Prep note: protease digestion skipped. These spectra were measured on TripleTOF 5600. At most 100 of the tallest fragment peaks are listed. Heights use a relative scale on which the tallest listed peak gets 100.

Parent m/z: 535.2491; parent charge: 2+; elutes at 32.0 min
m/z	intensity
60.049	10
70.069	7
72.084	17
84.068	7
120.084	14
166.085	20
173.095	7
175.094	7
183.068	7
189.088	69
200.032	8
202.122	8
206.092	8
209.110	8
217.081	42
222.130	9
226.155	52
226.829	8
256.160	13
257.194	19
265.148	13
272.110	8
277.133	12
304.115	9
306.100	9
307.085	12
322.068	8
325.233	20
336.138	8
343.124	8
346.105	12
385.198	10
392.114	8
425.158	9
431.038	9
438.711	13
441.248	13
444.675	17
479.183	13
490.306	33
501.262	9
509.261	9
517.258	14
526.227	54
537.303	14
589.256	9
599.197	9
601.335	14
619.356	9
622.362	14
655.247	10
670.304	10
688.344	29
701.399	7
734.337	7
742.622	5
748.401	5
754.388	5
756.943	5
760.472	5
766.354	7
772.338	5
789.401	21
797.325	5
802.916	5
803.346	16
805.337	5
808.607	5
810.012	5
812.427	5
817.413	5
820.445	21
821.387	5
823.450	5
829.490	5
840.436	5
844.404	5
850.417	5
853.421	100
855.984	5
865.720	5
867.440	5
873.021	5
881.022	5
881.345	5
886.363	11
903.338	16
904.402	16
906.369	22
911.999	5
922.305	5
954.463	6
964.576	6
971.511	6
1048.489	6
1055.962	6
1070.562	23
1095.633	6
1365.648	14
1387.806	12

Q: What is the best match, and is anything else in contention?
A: SESM(ox)EPKVF
Assignment confidence: 99%
Other contenders: none found

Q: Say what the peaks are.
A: 166.085 [y1], 189.088 [a2], 217.081 [b2], 304.115 [b3], 490.306 [y4], 601.335 [y5-H2O], 619.356 [y5], 805.337 [b7], 853.421 [y7], 904.402 [b8]